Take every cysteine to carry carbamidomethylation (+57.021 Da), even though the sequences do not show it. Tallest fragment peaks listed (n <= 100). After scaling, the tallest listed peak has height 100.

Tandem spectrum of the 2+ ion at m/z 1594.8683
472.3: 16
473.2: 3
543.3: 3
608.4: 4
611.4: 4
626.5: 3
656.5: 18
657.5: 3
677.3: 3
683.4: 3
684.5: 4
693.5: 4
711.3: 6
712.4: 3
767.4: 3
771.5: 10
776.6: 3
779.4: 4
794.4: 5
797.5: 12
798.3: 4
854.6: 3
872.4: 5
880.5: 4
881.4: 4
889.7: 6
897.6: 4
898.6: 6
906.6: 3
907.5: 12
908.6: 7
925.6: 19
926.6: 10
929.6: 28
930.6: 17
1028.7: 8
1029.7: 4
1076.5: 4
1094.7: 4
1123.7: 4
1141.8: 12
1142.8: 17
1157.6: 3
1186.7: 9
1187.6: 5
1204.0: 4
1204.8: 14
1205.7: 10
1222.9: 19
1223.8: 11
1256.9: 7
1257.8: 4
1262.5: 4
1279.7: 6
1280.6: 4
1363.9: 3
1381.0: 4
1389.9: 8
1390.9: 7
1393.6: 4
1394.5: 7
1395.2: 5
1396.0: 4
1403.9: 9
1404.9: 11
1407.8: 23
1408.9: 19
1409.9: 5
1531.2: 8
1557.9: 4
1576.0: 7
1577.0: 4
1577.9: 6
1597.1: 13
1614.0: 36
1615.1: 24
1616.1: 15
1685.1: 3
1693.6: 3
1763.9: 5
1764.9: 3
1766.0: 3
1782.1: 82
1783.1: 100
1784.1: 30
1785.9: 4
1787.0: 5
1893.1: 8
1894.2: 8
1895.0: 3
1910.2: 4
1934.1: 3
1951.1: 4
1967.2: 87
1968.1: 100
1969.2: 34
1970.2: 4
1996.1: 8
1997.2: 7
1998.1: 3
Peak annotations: 472.3 y_4, 473.2 y_4 M+1, 543.3 y_5, 608.4 b_7-H2O, 626.5 b_7, 656.5 y_6, 657.5 y_6 M+1, 683.4 b_8, 771.5 y_7, 794.4 b_9-H2O, 854.6 y_8-H2O, 872.4 y_8, 897.6 a_10, 907.5 b_10-H2O, 908.6 b_10-H2O M+1, 925.6 b_10, 926.6 b_10 M+1, 929.6 y_9, 930.6 y_9 M+1, 1028.7 y_10, 1029.7 y_10 M+1, 1141.8 y_11, 1204.8 b_13-H2O, 1205.7 b_13-H2O M+1, 1222.9 b_13, 1223.8 b_13 M+1, 1256.9 y_12, 1257.8 y_12 M+1, 1279.7 b_14, 1280.6 b_14 M+1, 1389.9 b_15-H2O, 1403.9 y_13, 1407.8 b_15, 1408.9 b_15 M+1, 1557.9 b_17-H2O, 1576.0 b_17, 1577.0 b_17 M+1, 1614.0 y_15, 1615.1 y_15 M+1, 1685.1 y_16, 1782.1 y_17, 1783.1 y_17 M+1, 1785.9 b_19, 1787.0 b_19 M+1, 1893.1 y_18-NH3, 1894.2 y_18-NH3 M+1, 1910.2 y_18, 1967.2 y_19, 1968.1 y_19 M+1
Assignment: GAPVTTVGELPTVGQPAPIFDLVGTDLAPVTR
How sure: confident
Precursor error: +2.9 ppm
Explained intensity: 71%
Source protein: Thiol peroxidase (tpx, A0A9X5LTQ6)
Position in protein: 8-39
Organism: Cutibacterium granulosum
Observed mass: 3187.722 Da
Residues whose order the peaks leave open: G1-V7, E9-L10, P11-V13, P18-I19, P29-R32

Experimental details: Sample source (organism): Cutibacterium granulosum DSM 20700. Enzyme used for proteolysis: trypsin. For these measurements the instrument was Orbitrap Fusion Lumos and fragmentation was done by CID. Expect fragment mass errors of up to 0.5 m/z.